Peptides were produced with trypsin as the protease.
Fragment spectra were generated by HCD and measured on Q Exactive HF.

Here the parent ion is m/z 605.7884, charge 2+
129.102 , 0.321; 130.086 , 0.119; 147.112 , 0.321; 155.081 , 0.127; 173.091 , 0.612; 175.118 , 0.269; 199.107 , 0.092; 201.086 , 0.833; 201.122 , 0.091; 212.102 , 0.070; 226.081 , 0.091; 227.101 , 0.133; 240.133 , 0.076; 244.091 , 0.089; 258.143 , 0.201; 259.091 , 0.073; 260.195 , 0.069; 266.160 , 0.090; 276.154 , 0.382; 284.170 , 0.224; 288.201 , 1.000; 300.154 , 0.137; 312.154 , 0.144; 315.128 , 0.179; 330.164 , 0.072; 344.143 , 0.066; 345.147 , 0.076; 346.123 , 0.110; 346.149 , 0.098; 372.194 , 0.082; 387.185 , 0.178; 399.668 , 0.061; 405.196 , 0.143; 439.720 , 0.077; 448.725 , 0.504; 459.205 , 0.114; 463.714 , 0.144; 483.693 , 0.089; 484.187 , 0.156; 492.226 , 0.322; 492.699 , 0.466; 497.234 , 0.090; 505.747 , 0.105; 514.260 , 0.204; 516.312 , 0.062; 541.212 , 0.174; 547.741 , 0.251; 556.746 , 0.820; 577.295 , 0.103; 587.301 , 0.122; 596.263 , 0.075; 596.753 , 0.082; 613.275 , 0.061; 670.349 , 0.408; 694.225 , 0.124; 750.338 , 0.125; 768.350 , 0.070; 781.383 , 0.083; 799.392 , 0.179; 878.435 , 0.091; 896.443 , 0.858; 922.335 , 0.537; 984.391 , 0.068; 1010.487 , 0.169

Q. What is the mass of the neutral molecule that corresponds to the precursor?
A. 1209.562 Da, the result of (m/z minus 1.00728) times 2.

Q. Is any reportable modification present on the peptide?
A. None to report.

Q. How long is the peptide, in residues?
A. It has 11 residues.

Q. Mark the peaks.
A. 129.102 y1-18, 130.086 y1-17, 147.112 y1, 173.091 a2, 201.086 b2, 240.133 GVT-18 internal, 258.143 GVT internal, 266.160 y2-18, 284.170 y2, 312.154 VTE-18 internal, 315.128 b3, 330.164 VTE internal, 387.185 EGVT internal, 439.720 y8-18^2+, 448.725 y8^2+, 497.234 y4-17, 505.747 y9^2+, 514.260 y4, 670.349 y6, 781.383 y7-18, 799.392 y7, 878.435 y8-18, 896.443 y8, 1010.487 y9

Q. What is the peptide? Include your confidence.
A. AENPEGVTEHK
Match probability: 99%

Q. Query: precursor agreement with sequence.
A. The error is -0.3 ppm, given a calculated m/z of 605.7886.